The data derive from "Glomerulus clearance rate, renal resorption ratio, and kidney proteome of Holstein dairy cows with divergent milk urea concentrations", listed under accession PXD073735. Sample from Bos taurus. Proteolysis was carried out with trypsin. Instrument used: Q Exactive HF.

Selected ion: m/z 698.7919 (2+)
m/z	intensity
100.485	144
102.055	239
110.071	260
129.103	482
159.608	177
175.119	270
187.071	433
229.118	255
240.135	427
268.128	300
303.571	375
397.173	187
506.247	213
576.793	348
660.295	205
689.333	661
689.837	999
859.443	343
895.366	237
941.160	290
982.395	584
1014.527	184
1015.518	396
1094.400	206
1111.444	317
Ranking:
1. EGVESEEMTEEK [high]
Calculated mass: 1395.5712 Da | Share of listed intensity explained: 37% | Cleavages seen: 5 of 11 | Organism: Bos taurus | Neutral mass: 1395.569 Da | Residues the ladder does not order: E1-G2, E6-M8, T9-K12
Annotation: a1 at 102.055, y1-H2O at 129.103, b2 at 187.071, b3-H2O at 268.128, b4-H2O at 397.173, y4 at 506.247, y7 at 895.366, y8 at 982.395, y9-NH3 at 1094.400, y9 at 1111.444